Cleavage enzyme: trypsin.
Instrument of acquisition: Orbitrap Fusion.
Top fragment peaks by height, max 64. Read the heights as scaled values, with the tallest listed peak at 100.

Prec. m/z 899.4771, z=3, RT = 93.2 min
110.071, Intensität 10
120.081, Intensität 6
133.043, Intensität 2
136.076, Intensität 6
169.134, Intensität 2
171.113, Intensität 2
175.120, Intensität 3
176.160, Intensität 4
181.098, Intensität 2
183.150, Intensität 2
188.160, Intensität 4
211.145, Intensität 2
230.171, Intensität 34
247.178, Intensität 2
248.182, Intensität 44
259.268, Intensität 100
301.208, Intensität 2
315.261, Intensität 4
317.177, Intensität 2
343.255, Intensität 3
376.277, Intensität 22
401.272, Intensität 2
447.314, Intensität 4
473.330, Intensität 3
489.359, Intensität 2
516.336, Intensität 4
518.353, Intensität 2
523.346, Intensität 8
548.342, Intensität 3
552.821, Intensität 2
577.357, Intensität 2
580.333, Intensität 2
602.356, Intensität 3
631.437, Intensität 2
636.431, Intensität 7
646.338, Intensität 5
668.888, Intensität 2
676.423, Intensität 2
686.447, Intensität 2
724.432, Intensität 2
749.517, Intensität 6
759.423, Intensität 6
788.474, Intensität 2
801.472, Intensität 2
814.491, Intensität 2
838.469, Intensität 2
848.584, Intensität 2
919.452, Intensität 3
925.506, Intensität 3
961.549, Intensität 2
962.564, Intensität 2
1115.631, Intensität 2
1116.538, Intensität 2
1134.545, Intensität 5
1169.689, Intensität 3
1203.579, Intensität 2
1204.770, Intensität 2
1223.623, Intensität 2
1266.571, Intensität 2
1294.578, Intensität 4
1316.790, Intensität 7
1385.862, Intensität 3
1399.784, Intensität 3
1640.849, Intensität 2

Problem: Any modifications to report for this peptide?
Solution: Yes, namely a TMT 6/10/11-plex tag on the N-terminus, carbamidomethylation on C7, carbamidomethylation on C11 and a TMT 6/10/11-plex tag on K22.

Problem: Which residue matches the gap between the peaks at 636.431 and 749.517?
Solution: A residue mass of 113.084, that of leucine or isoleucine (L/I), matches the observed gap of 113.086.

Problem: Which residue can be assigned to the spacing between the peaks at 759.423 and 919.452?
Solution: Peak-to-peak difference 160.029; matches cysteine (C) with carbamidomethylation, residue mass 160.031.

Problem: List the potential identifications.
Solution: [TMT6plex]-GSGTNLC[Carbamidomethyl]GGTC[Carbamidomethyl]PTEGGLVLLFK[TMT6plex], probability 99%

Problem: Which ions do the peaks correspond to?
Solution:
376.28	y1 +K[TMT6plex]
523.35	y2 +F
636.43	y3 +L
749.52	y4 +L
848.58	y5 +V
646.34	b5
759.42	b6 +L
919.45	b7 +C[Carbamidomethyl]
1134.55	b10 +GGT
1294.58	b11 +C[Carbamidomethyl]
1116.54	b10-18
120.08	immonium F
133.04	immonium C(cam)
230.17	whole tag

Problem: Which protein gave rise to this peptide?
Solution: Glycolate oxidase subunit GlcD (glcD, P94535), residues 71 to 92.